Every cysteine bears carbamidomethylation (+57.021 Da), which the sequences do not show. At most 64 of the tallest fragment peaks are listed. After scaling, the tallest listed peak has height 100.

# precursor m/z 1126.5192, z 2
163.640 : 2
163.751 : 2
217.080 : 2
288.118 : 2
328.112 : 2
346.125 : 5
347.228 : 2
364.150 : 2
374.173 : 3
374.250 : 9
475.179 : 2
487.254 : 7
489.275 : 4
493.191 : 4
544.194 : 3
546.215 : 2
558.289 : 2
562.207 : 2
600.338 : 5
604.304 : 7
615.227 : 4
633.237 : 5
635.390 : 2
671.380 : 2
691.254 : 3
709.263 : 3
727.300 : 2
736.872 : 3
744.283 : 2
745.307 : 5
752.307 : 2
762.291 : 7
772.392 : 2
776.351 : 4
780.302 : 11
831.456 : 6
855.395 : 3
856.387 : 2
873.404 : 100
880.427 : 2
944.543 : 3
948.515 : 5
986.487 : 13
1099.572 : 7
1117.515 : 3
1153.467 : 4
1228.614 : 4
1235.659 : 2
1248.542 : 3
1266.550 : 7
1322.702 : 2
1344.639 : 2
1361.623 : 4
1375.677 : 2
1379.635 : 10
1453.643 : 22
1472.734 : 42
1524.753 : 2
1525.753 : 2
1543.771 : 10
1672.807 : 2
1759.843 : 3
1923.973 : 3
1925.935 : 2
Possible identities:
1) FSEESEAPFELIPGDDDARK - confident, 99%
Modified residues: none; Theoretical neutral mass: 2251.0281 Da; Residues the ladder does not order: F1-E3, G14-D15, A18-K20
Annotated peaks: {"internal SE": 217.080, "internal SEA": 288.118, "internal SEE-H2O": 328.112, "internal SEE": 346.125, "b3": 364.150, "internal PFE": 374.173, "y3": 374.250, "b4-H2O": 475.179, "internal PFEL": 487.254, "y4": 489.275, "b4": 493.191, "internal PFELI": 600.338, "y5": 604.304, "b6-H2O": 691.254, "b6": 709.263, "y13²⁺": 736.872, "a7": 752.307, "b7-H2O": 762.291, "y14²⁺": 772.392, "y7": 776.351, "b7": 780.302, "y8-H2O": 855.395, "y8": 873.404, "y16²⁺": 880.427, "y9": 986.487, "y10": 1099.572, "p-H2O²⁺": 1117.515, "b10": 1153.467, "y11": 1228.614, "b11-H2O": 1248.542, "b11": 1266.550, "b12-H2O": 1361.623, "y12": 1375.677, "b12": 1379.635, "y13": 1472.734, "y14-H2O": 1525.753, "y14": 1543.771, "y15": 1672.807, "y16": 1759.843}

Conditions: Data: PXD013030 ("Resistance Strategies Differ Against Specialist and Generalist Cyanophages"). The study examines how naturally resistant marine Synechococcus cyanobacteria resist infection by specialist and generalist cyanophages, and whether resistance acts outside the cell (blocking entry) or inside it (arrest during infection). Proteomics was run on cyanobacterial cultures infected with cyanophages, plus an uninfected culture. Sample details: organism: Synechococcus; treatment: cyanophage infection. Cleaved with trypsin. Which instrument and fragmentation? Q Exactive and HCD.